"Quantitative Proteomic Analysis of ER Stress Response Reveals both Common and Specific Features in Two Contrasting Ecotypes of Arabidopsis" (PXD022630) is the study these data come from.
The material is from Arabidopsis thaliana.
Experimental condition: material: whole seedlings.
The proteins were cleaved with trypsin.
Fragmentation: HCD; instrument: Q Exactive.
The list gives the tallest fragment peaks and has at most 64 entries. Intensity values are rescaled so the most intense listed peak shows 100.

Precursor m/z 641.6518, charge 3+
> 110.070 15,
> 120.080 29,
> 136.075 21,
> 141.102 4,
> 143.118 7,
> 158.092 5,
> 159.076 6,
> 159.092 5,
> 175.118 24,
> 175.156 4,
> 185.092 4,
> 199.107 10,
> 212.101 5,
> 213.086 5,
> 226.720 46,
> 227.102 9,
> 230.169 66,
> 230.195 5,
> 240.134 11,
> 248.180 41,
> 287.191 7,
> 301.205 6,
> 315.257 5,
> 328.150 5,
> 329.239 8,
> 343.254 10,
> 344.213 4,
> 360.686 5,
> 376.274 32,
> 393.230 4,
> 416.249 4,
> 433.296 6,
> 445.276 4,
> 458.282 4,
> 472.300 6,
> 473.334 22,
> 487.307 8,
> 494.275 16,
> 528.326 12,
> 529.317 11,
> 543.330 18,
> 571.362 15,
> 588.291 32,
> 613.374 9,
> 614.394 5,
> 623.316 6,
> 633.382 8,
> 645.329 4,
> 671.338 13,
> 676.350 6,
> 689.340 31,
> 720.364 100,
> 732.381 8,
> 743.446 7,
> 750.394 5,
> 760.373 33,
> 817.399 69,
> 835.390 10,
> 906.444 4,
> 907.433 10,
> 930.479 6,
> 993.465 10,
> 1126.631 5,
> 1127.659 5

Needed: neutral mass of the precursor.
With 1.00728 as the proton mass, (m/z − 1.00728) × 3 = 1921.934 Da.

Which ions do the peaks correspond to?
{"y1 +R": 175.12, "y3 +FA": 393.23, "y4 +T": 494.28, "y5 +E": 623.32, "y6 +P": 720.36, "y6^2": 360.69, "y7 +D": 835.39, "y8 +A": 906.44, "y9 +S": 993.47, "b1 +(tmt)-G": 287.19, "b3 +WD": 588.29, "b4 +T": 689.34, "b5 +A": 760.37, "b6 +G": 817.40, "b7 +L": 930.48, "y1-NH3": 158.09, "b4-H2O": 671.34, "a2": 445.28, "a5": 732.38, "int SA": 159.08, "int DP-CO": 185.09, "int PE-CO": 199.11, "int DP": 213.09, "int PE": 227.10, "int PET": 328.15, "Imm-F": 120.08, "Imm-W": 159.09, "cleaved tag": 230.17}

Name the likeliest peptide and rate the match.
(tmt)-GWDTAGLSADPETFAR - confident, 99%

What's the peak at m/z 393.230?
mz=393.230; ion=y3; description=the last 3 residues (FAR), charge 1+